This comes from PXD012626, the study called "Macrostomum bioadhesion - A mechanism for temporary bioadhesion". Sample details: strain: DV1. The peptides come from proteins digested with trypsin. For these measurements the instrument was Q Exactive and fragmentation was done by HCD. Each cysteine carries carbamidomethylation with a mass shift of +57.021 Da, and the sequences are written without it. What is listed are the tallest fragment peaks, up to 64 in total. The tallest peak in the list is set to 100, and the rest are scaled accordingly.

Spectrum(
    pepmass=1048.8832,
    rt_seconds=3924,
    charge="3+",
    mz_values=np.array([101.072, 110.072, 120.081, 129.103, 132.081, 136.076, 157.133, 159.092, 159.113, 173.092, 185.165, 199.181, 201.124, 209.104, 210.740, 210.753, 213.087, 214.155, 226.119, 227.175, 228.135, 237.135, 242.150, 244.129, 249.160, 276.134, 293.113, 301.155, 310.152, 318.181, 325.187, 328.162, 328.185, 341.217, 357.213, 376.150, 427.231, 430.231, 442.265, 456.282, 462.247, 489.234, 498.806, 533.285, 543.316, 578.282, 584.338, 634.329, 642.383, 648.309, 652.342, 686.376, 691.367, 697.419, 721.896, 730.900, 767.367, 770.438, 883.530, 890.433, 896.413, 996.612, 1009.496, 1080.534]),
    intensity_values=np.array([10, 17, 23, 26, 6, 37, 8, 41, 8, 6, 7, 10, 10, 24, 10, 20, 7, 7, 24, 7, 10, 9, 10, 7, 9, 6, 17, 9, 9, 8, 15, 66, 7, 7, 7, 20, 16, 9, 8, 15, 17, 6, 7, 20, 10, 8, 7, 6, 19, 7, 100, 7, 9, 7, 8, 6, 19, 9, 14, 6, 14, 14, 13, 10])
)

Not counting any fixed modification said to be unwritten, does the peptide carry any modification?
No reportable modification.

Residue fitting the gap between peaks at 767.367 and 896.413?
The gap amounts to 129.046; the matching residue is glutamate (E) at residue mass 129.043.

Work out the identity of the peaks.
  328.16 y3
  427.23 y4
  652.34 y6
  767.37 y7
  896.41 y8
  1009.50 y9
  1080.53 y10
  430.23 b4
  543.32 b5
  642.38 b6
  770.44 b7
  883.53 b8
  442.27 b8^2
  996.61 b9
  498.81 b9^2
  730.90 b13^2
  173.09 y2-18
  310.15 y3-18
  634.33 y6-18
  686.38 b12-18^2
  721.90 b13-18^2
  159.11 a2
  199.18 internal LL-28
  201.12 internal LS
  209.10 internal HA
  213.09 internal DP
  214.16 internal QL-28
  226.12 internal PQ
  227.18 internal LL
  228.14 internal VQ
  237.14 internal VH
  242.15 internal QL
  244.13 internal KD
  276.13 internal GFA
  293.11 internal YE
  325.19 internal PQV
  328.19 internal DLV
  341.22 internal LVQ
  357.21 internal KDL
  456.28 internal VKDL
  462.25 internal PQVH
  533.29 internal PQVHA
  101.07 Q immonium
  110.07 H immonium
  120.08 F immonium
  136.08 Y immonium

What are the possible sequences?
SVKDLVQLLYETALLSSGFALEDPQVHAT (prob. 99%)

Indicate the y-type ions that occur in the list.
y3, y4, y6, y7, y8, y9 and y10.

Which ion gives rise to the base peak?
Peak m/z 652.342 -> y6: the last 6 residues (PQVHAT), charge 1+.